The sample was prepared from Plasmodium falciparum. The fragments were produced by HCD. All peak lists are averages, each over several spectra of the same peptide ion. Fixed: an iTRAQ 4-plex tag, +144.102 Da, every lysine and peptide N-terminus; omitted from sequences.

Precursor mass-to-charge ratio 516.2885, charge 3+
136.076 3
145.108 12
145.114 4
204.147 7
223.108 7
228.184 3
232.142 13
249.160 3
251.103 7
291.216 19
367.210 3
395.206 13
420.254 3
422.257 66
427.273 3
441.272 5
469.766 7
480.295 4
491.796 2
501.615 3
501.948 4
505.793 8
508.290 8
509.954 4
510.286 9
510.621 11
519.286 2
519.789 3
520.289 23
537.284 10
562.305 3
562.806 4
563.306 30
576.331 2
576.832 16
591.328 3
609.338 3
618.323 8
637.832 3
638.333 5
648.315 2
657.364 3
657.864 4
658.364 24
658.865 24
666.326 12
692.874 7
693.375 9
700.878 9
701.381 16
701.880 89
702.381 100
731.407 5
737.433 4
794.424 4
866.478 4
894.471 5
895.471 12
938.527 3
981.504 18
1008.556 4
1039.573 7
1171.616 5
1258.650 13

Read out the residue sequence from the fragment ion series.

The precursor's neutral mass is 1545.844 Da, given m/z 516.2885 and charge 3+.

Reading the y ions from the C-terminus, with water plus a proton (19.018) as the start:
y1 291.216: +272.198 = K(+144.10)
y2 422.257: +131.041 = M
y3 537.284: +115.027 = D
y4 666.326: +129.042 = E
y5 938.527: +272.201 = K(+144.10)
y6 1039.573: +101.046 = T
What remains between the final y ion and the whole peptide (MH+)? 507.28 = an unassigned stretch

In the b series, reading runs from the N-terminus and begins at a proton (1.007):
b1 232.142: +231.135 = S with the terminal +144.10
b2 395.206: +163.064 = Y
b3 508.290: +113.084 = L/I
b4 609.338: +101.048 = T

Sequence matched: SYITKEDMK (theoretical mass 1545.844 Da). Telling L from I takes more than these masses.

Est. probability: 0.99
Ion assignments: 291.216 -> y1, 422.257 -> y2, 537.284 -> y3, 666.326 -> y4, 938.527 -> y5, 469.766 -> y5 2+, 1039.573 -> y6, 520.289 -> y6 2+, 576.832 -> y7 2+, 658.364 -> y8 2+, 232.142 -> b1, 395.206 -> b2, 508.290 -> b3, 609.338 -> b4, 441.272 -> b5 2+, 505.793 -> b6 2+, 563.306 -> b7 2+, 648.315 -> y4-H2O, 591.328 -> b4-H2O, 204.147 -> a1, 367.210 -> a2, 480.295 -> a3, 510.286 -> prec-H2O 3+, 618.323 -> int. TKED, 136.076 -> imm(Y), 145.108 -> whole tag, 510.621 -> prec-H2O 3+ isotope, 658.865 -> y8 2+ isotope